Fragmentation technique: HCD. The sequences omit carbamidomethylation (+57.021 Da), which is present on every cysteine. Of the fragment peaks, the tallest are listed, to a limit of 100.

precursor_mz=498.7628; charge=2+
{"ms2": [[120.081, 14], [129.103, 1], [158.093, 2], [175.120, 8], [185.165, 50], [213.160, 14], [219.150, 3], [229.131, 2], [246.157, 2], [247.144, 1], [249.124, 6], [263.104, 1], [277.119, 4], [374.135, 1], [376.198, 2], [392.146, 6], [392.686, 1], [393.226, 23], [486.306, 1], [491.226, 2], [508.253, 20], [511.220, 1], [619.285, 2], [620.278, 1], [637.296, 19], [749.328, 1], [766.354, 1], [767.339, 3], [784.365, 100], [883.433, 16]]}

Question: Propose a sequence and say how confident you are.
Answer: IVFEDFAR [near certain, 99%]

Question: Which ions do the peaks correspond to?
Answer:
y1: 175.12
y2: 246.16
y3: 393.23
y4: 508.25
y5: 637.30
y6: 784.37
y6++: 392.69
y7: 883.43
b2: 213.16
y1-NH3: 158.09
y2-NH3: 229.13
y3-NH3: 376.20
y4-NH3: 491.23
y5-H2O: 619.29
y6-H2O: 766.35
y6-NH3: 767.34
a2: 185.17
int VF-CO: 219.15
int VF: 247.14
int FE-CO: 249.12
int DF: 263.10
int FE: 277.12
int FED-H2O: 374.14
int FED: 392.15
immonium F: 120.08

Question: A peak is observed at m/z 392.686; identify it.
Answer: m/z 392.686 is identified as y6++, representing the last 6 residues (FEDFAR), charge 2+.

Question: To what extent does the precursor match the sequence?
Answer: From the calculated m/z, 498.7611, an error of +3.4 ppm follows.

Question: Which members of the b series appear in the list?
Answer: b2.